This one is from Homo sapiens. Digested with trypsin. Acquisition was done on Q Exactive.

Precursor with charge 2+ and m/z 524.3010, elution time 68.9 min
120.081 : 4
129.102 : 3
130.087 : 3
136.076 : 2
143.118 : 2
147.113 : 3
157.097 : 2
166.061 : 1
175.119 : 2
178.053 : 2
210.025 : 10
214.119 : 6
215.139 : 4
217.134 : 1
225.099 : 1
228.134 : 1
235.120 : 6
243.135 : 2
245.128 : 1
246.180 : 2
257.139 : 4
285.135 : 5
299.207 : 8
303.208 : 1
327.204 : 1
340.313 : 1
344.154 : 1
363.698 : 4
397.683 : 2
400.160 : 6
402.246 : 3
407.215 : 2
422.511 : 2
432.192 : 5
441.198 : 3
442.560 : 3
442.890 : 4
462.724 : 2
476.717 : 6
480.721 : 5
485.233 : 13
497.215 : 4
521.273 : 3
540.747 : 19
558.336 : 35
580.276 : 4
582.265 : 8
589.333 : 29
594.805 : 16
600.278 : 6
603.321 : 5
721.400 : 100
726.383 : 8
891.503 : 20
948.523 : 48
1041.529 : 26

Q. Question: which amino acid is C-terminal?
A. Arginine, symbol R.

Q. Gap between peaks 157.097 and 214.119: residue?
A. Here the gap is 57.022, a match for glycine (G) with its residue mass of 57.021.

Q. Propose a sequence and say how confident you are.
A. VGGIYGVLNR - almost certain, 99%

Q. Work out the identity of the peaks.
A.
129.102 a2
136.076 Y immonium
157.097 b2
175.119 y1
214.119 b3
228.134 internal LN
299.207 a4
327.204 b4
402.246 y3
558.336 y5
721.400 y6
891.503 y8
948.523 y9

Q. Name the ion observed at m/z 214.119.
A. Ion b3 is the peak at m/z 214.119: the first 3 residues (VGG), charge 1+.

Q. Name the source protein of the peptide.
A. Elongation factor 2 (EEF2, P13639), residues 756 to 765.

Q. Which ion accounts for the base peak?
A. For m/z 721.400, the assignment is y6: the last 6 residues (YGVLNR), charge 1+.

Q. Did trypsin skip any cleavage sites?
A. No site was missed.